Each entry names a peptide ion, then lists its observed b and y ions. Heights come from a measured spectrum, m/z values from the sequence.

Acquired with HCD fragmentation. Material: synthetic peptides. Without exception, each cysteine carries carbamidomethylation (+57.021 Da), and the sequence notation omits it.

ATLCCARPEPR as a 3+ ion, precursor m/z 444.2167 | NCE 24
173.09;12 b2|175.12;1 y1|272.17;17 y2|286.18;1 b3|327.69;1 y5^2|363.21;2 y6^2|417.19;1 b7^2|443.22;13 y7^2
446.21;1 b4|498.27;3 y4|523.24;69 y8^2|579.78;100 y9^2|630.30;22 y10^2

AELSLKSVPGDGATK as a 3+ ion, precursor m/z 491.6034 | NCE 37
147.11;13 y1|201.09;42 b2|248.16;15 y2|314.17;6 b3|319.20;3 y3|323.16;34 y7^2|376.22;24 y4|401.20;5 b4
480.26;7 y10^2|491.25;10 y5|514.29;4 b5|548.27;33 y6|580.32;3 y12^2|636.86;1 y13^2|642.38;1 b6|645.32;100 y7
729.41;15 b7|744.39;8 y8|828.48;1 b8|831.42;20 y9|959.52;7 y10

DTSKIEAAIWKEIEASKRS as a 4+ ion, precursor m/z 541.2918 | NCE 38
106.05;19 y1|217.08;27 b2|239.14;13 y4^2|262.15;12 y2|274.66;31 y5^2|339.18;3 y6^2|373.19;8 b7^2|390.25;26 y3
395.72;12 y7^2|411.89;13 y10^3|432.21;9 b4|449.59;7 y11^3|460.25;26 y8^2|473.26;6 y12^3|477.28;69 y4|496.94;4 y13^3
524.29;100 y9^2|545.29;23 b5|548.32;92 y5|577.65;4 y15^3|617.33;96 y10^2|620.35;11 y16^3|622.34;4 b11^2|649.36;10 y17^3
673.88;26 y11^2|674.34;33 b6|677.36;76 y6|686.37;6 b18^3|686.86;8 b12^2|709.39;22 y12^2|743.40;4 b13^2|744.91;23 y13^2
745.37;45 b7|790.44;60 y7|809.43;18 y14^2|816.41;30 b8|865.98;16 y15^2|919.48;93 y8|929.49;13 b9|1047.58;25 y9
1115.57;4 b10|1233.66;10 y10

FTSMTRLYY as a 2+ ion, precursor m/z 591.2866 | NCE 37
182.08;15 y1|249.12;11 b2|345.14;5 y2|614.33;6 y4|715.38;23 y5|724.34;16 b6|837.43;4 b7|846.42;19 y6
933.45;100 y7|1034.50;30 y8